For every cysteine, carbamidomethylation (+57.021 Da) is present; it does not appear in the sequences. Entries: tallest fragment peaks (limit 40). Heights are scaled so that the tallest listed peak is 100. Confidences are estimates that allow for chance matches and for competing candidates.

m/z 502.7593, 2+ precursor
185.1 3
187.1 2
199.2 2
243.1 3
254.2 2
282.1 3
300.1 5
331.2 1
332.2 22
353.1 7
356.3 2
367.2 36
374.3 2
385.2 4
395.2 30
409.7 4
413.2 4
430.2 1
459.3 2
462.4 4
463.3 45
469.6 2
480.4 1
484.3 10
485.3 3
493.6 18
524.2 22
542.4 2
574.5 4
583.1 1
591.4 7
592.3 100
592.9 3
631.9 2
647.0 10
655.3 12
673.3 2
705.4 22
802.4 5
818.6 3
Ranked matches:
1. EGLIEMFR(+10) (prob. 0.99)
Modified residues: a heavy SILAC label on R8
Theoretical neutral mass: 1003.5036 Da
Mass error: +0.4 ppm
Matched intensity: 75%
Backbone bonds with an ion: 6 of 7
Organism: Staphylococcus aureus
Interpreted peaks:
185.1 3 y1
187.1 2 b2
199.2 2 unassigned
243.1 3 unassigned
254.2 2 unassigned
282.1 3 b3-H2O
300.1 5 b3
331.2 1 unassigned
332.2 22 y2
353.1 7 unassigned
356.3 2 unassigned
367.2 36 unassigned
374.3 2 unassigned
385.2 4 a4
395.2 30 b4-H2O
409.7 4 y6(2+)
413.2 4 b4
430.2 1 unassigned
459.3 2 unassigned
462.4 4 unassigned
463.3 45 y3
469.6 2 unassigned
480.4 1 unassigned
484.3 10 unassigned
485.3 3 unassigned
493.6 18 prec-H2O(2+)
524.2 22 b5-H2O
542.4 2 b5
574.5 4 unassigned
583.1 1 unassigned
591.4 7 unassigned
592.3 100 y4
592.9 3 unassigned
631.9 2 unassigned
647.0 10 unassigned
655.3 12 b6-H2O
673.3 2 b6
705.4 22 y5
802.4 5 b7-H2O
818.6 3 y6

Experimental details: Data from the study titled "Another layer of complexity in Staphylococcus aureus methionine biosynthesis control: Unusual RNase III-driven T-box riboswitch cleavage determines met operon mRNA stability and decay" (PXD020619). The material is from Staphylococcus aureus subsp. aureus str. Newman. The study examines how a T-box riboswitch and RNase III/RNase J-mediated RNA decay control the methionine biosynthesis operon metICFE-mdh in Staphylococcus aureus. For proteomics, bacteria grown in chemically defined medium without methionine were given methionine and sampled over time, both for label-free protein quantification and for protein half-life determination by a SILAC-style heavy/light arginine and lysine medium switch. The protease used was trypsin. For these spectra the fragmentation method was CID. Fragment m/z values are accurate only to about 0.5.